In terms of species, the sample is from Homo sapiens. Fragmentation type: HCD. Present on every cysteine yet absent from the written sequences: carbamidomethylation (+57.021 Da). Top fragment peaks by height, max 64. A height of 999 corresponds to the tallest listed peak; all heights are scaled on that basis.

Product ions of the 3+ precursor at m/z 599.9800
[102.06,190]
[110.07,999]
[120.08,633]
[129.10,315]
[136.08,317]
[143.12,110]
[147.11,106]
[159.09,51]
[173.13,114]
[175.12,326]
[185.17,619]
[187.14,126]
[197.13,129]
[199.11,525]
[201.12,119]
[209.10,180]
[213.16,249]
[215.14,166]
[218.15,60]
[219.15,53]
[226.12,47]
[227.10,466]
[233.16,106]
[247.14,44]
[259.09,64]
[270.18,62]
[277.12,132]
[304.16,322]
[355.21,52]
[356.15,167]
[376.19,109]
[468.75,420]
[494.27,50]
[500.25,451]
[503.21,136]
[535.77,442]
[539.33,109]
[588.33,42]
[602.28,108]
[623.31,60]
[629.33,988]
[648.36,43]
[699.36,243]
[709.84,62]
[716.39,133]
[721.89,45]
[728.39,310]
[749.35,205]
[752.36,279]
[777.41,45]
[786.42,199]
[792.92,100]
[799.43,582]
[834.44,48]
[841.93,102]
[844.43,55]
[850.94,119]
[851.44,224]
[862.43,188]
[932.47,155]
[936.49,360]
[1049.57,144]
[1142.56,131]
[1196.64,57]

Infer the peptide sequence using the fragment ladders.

Taking the precursor at m/z 599.9800 with its charge of 3+, we get a neutral mass of 1796.918 Da.

Stepping through the y ions from the C-terminus, beginning from water plus a proton (19.018):
y1 175.12: +156.10 = R
y2 304.16: +129.04 = E
y ion 629.33: +325.17 = a stretch of undetermined residues
y ion 728.39: +99.06 = V
y ion 799.43: +71.04 = A
y ion 936.49: +137.06 = H
y ion 1049.57: +113.08 = L/I
y ion 1196.64: +147.07 = F
MH+ exceeds the last y ion by 601.29, corresponding to a stretch of undetermined residues

The b series is read from the N-terminus and starts from a proton (1.007):
b2 227.10: +226.09 = a gap that could be E + P
b3 356.15: +129.05 = E
b4 503.21: +147.06 = F
b5 602.28: +99.07 = V
b6 749.35: +147.07 = F
b7 862.43: +113.08 = L/I

From these steps alone: [226.09]EFVFLHAV[325.17]ER. Mass does not tell L from I, so L stands for either.

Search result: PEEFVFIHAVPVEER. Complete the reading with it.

226.09: PE, 226.095 by calculation
325.17: PVE, 325.164 by calculation
Calculated mass 1796.910 Da; observed 1796.918 Da.

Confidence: 99%
Explained peaks:
175.12 y1
304.16 y2
629.33 y5
728.39 y6
799.43 y7
936.49 y8
468.75 y8++
1049.57 y9
1196.64 y10
648.36 y11++
721.89 y12++
786.42 y13++
850.94 y14++
227.10 b2
356.15 b3
503.21 b4
602.28 b5
749.35 b6
862.43 b7
500.25 b8++
535.77 b9++
777.41 y13-H2O++
841.93 y14-H2O++
199.11 a2
834.44 a7
197.13 int(VP)
209.10 int(HA)
219.15 int(FV-CO)
247.14 int(FV)
259.09 int(EE)
277.12 int(EF)
376.19 int(EFV)
102.06 imm E
110.07 imm H
120.08 imm F
851.44 y14++ isotope